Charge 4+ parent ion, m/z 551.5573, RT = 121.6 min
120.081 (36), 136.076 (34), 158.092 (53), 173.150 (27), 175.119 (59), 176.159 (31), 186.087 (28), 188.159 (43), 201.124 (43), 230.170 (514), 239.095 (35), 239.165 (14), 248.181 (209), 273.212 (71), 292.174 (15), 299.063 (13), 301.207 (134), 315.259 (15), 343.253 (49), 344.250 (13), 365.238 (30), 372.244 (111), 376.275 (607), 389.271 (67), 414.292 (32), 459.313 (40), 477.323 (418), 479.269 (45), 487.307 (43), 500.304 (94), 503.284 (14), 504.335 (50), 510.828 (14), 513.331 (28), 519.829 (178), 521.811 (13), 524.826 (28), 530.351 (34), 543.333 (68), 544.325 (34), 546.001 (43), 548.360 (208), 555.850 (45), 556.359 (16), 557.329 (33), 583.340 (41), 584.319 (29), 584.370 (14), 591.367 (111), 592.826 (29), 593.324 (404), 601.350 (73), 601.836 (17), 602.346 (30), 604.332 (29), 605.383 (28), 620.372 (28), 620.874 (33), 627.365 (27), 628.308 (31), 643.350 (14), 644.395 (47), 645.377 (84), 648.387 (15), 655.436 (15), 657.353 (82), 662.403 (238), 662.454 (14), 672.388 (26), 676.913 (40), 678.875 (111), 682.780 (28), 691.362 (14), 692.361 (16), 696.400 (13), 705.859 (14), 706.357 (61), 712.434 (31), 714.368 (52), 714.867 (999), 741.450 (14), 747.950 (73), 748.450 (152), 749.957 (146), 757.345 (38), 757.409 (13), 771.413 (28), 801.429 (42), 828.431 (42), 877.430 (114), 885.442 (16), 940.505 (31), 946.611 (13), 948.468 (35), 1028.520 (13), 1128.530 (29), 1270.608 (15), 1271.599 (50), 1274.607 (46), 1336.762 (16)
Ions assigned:
  376.275 y(1)
  477.323 y(2)
  239.165 y(2) 2+
  548.360 y(3)
  662.403 y(4)
  301.207 b(1)
  372.244 b(2)
  500.304 b(3)
  601.350 b(4)
  672.388 b(5)
  801.429 b(6)
  479.269 b(7) 2+
  593.324 b(9) 2+
  657.353 b(10) 2+
  714.867 b(11) 2+
  771.413 b(12) 2+
  828.431 b(13) 2+
  459.313 y(2)-H2O
  530.351 y(3)-H2O
  644.395 y(4)-H2O
  645.377 y(4)-NH3
  757.409 y(11)-H2O 2+
  583.340 b(4)-H2O
  584.319 b(4)-NH3
  940.505 b(7)-NH3
  705.859 b(11)-H2O 2+
  706.357 b(11)-NH3 2+
  273.212 a(1)
  344.250 a(2)
  158.092 internal NA-CO
  186.087 internal NA
  230.170 intact tag
Best candidate: [TMT6plex]-AAQTAERLDQDINATK[TMT6plex]
Estimated confidence: secure
Lower-ranked matches: nothing close
Theoretical neutral mass: 2202.2010 Da | Intensity explained: 62% | Backbone bonds with an ion: 14 of 15 | Protein match: Cdc42-interacting protein 4 (TRIP10, Q15642) | Protein positions: 151-166 | Taxon: Homo sapiens | Residues the ladder does not order: L8-D9

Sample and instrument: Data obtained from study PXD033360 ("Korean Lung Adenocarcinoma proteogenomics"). Species sampled: Homo sapiens. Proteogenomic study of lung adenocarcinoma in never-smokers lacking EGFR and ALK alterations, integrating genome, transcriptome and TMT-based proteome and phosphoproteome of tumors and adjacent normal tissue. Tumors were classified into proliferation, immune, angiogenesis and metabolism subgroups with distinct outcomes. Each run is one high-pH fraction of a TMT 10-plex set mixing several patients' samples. Proteins were proteolysed with trypsin. Run on Q Exactive, fragmented with HCD.